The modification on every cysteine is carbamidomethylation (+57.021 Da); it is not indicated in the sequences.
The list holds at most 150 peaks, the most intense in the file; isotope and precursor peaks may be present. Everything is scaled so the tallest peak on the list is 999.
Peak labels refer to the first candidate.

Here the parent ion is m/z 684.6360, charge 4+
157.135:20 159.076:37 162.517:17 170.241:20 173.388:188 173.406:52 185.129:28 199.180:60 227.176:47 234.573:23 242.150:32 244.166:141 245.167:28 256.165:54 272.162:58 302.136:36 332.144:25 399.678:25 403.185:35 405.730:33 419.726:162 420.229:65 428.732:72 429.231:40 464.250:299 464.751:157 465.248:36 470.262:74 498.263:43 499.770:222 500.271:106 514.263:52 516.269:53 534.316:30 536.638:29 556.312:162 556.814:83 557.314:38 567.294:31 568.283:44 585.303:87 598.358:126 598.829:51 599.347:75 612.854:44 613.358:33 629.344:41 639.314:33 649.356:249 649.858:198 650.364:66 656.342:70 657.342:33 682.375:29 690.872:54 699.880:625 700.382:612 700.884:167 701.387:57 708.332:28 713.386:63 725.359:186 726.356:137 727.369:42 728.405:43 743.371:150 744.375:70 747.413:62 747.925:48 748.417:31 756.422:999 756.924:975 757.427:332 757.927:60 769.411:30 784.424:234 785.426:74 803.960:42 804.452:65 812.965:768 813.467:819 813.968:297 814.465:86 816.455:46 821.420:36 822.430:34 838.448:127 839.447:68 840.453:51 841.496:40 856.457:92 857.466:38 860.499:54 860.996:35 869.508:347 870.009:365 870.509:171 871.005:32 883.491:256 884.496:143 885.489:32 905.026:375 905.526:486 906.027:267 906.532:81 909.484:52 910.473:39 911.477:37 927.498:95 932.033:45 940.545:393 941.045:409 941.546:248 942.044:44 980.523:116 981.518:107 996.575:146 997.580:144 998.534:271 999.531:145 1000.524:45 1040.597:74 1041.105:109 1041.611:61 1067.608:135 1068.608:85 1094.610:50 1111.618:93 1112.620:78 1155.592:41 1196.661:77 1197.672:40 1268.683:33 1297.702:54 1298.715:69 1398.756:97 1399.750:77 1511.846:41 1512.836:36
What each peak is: y(2) +PK = 244.166, y(4) +PE = 470.262, y(5) +K = 598.358, y(6) +D = 713.386, y(7) +A = 784.424, y(8) +V = 883.491, y(9) +L = 996.575, y(10) +A = 1067.608, y(10)++ = 534.316, y(11) +E = 1196.661, y(11)++ = 598.829, y(12) +T = 1297.702, y(12)++ = 649.356, y(13) +T = 1398.756, y(13)++ = 699.880, y(14) +L = 1511.846, y(14)++ = 756.422, y(15)++ +L = 812.965, y(16)++ +L = 869.508, y(17)++ +A = 905.026, y(18)++ +A = 940.545, y(20)++ +SI = 1040.597, b(2) +SA = 159.076, b(3) +L = 272.162, b(5) +QN = 514.263, b(6) +A = 585.303, b(7) +A = 656.342, b(8) +S = 743.371, b(9) +I = 856.457, b(10) +A = 927.498, b(11) +A = 998.534, b(12) +L = 1111.618, y(13)-H2O++ = 690.872, y(14)-H2O++ = 747.413, y(15)-H2O++ = 803.960, y(15)-NH3++ = 804.452, y(16)-H2O++ = 860.499, y(18)-NH3++ = 932.033, b(6)-H2O = 567.294, b(7)-NH3 = 639.314, b(8)-H2O = 725.359, b(9)-H2O = 838.448, b(10)-H2O = 909.484, b(10)-NH3 = 910.473, b(11)-H2O = 980.523, internal AL-CO = 157.135, internal AL = 185.129, internal LL-CO = 199.180, internal LL = 227.176, internal LQ = 242.150, internal IAA = 256.165, internal TEA = 302.136, internal TTE = 332.144, internal TTEA = 403.185, y(2) isotope = 245.167, y(12)++ isotope = 649.858, y(12)++ 2nd isotope = 650.364, b(7) isotope = 657.342, y(13)++ isotope = 700.382, y(13)++ 2nd isotope = 700.884, y(13)++ 3rd isotope = 701.387, b(8)-H2O isotope = 726.356, b(8) isotope = 744.375, y(14)++ isotope = 756.924, y(14)++ 2nd isotope = 757.427, y(14)++ 3rd isotope = 757.927, y(7) isotope = 785.426, y(15)++ isotope = 813.467, y(15)++ 2nd isotope = 813.968, y(15)++ 3rd isotope = 814.465, b(9)-H2O isotope = 839.447, b(9)-H2O 2nd isotope = 840.453, b(9) isotope = 857.466, y(16)-H2O++ isotope = 860.996, y(16)++ isotope = 870.009, y(16)++ 2nd isotope = 870.509, y(16)++ 3rd isotope = 871.005, y(8) isotope = 884.496, y(17)++ isotope = 905.526, y(17)++ 2nd isotope = 906.027, y(17)++ 3rd isotope = 906.532, b(10)-NH3 isotope = 911.477, y(18)++ isotope = 941.045, y(18)++ 2nd isotope = 941.546, y(18)++ 3rd isotope = 942.044, b(11)-H2O isotope = 981.518, y(9) isotope = 997.580, b(11) isotope = 999.531, y(20)++ isotope = 1041.105, y(20)++ 2nd isotope = 1041.611, y(10) isotope = 1068.608, b(12) isotope = 1112.620, y(11) isotope = 1197.672, y(12) isotope = 1298.715, y(13) isotope = 1399.750
Candidate: SALQNAASIAALLLTTEALVADKPEPK
Chance of being right: 0.99
Other contenders: none
Modifications: none
Molecular formula: C121H207N31O40
Calculated mass: 2734.5117 Da
Precursor mass error: +1.2 ppm
Intensity explained: 84%
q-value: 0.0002
Protein match: Chaperonin GroEL (groEL2, A0A0D8FX83)
Organism: Ferrimicrobium acidiphilum

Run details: The sample derives from Ferrimicrobium acidiphilum DSM 19497. Sample details: run type: fraction series; strain: DSM 19497; material: cells; fraction: basic reverse phase fraction 07. Protease: trypsin. Data were collected with HCD fragmentation on Orbitrap Fusion.